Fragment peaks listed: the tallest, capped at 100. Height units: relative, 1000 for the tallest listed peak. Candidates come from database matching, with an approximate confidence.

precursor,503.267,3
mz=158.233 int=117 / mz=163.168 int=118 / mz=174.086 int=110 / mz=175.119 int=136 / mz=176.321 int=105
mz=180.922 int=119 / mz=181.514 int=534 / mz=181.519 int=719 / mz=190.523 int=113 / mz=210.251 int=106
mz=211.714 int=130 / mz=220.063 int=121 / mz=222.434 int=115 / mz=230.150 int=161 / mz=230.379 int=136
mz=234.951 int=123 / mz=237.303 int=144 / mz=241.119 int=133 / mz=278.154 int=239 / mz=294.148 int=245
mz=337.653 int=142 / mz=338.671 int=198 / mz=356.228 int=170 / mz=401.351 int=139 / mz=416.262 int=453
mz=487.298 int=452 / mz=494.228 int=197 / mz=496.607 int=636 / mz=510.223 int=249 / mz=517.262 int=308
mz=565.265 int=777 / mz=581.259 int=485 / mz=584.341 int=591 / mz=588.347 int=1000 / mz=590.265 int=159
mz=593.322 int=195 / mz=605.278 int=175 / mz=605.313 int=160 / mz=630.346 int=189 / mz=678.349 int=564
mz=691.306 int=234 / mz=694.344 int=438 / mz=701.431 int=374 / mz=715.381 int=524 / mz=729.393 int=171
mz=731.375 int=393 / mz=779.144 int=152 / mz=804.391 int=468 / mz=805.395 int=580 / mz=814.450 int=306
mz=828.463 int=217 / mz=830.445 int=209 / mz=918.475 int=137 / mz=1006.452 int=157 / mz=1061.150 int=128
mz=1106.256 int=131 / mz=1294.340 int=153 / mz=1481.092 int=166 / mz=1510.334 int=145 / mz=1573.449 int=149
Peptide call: KQVIDMVLATDM[Oxidation]K, 65%; KQVIDM[Oxidation]VLATDMK, 35%
The site of the modification is ambiguous.
Measured neutral mass: 1506.779 Da
Assigned peaks for the first candidate: 294.148 (y2), 510.223 (y4), 581.259 (y5), 694.344 (y6), 356.228 (b3), 584.341 (b5), 715.381 (b6), 814.450 (b7), 230.150 (y2-CH4SO), 517.262 (y5-CH4SO), 630.346 (y6-CH4SO), 338.671 (y6-H2O++)
Probable co-eluting peptide: KAQM[Oxidation]ESLLTALQR, 3+, precursor 502.28. Ions: 175.119 (y1), 416.262 (y3), 487.298 (y4), 588.347 (y5), 691.306 (b6), 701.431 (y6), 804.391 (b7)

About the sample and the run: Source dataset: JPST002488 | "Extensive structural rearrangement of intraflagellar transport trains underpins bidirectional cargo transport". This sample is of Chlamydomonas reinhardtii origin. For digestion, trypsin was used. Spectrometer: Orbitrap Eclipse.